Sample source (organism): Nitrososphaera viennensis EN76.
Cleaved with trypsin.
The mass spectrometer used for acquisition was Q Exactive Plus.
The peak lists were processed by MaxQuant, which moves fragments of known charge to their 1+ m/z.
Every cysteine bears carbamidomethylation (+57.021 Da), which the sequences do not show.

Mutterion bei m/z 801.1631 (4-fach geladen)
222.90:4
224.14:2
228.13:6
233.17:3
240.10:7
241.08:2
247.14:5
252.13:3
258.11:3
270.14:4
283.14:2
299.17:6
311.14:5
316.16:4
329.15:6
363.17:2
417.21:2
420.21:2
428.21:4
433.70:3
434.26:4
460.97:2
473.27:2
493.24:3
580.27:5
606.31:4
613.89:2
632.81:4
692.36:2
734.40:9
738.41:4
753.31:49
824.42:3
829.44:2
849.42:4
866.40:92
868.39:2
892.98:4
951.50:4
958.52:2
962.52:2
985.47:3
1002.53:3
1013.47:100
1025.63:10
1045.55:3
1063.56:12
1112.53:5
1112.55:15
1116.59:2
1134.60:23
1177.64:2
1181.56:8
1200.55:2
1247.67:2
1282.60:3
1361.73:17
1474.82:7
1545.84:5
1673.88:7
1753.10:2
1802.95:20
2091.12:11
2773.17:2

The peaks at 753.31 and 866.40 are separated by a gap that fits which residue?
Observed 113.09, residue mass 113.08, matched to leucine or isoleucine (L/I).

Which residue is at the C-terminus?
Serine (S).

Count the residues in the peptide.
The peptide has 31 residues.

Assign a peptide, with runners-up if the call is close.
1) TGEHGDGVIFVSTVEQAINIATLDKGDKSIS | almost certain, 99%

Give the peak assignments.
int IN 228.13, int EQ-H2O 240.10, int FV 247.14, int EQ 258.11, int AIN 299.17, int EQA-H2O 311.14, int EQA 329.15, int VEQA 428.21, b9++ 433.70, y4+ 434.26, y6+ 606.31, y7+ 734.40, b8+ 753.31, y8+ 849.42, b9+ 866.40, y17-H2O++ 892.98, y9+ 962.52, a10+ 985.47, b10+ 1013.47, y20++ 1045.55, y10+ 1063.56, b11+ 1112.53, y11-H2O+ 1116.59, y11+ 1134.60, b12-H2O+ 1181.56, y12+ 1247.67, b13-H2O+ 1282.60, y13+ 1361.73, y14+ 1474.82, y15+ 1545.84, y16+ 1673.88, y17+ 1802.95

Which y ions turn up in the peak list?
y4, y6, y7, y8, y9, y10, y11, y12, y13, y14, y15, y16, y17 and y20.

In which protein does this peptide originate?
Nitrogen regulatory protein P-II (glnB, A0A060HHF7), residues 83 to 113.

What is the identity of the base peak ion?
m/z 1013.47 is due to b10+, that is, the first 10 residues (TGEHGDGVIF), charge 1+.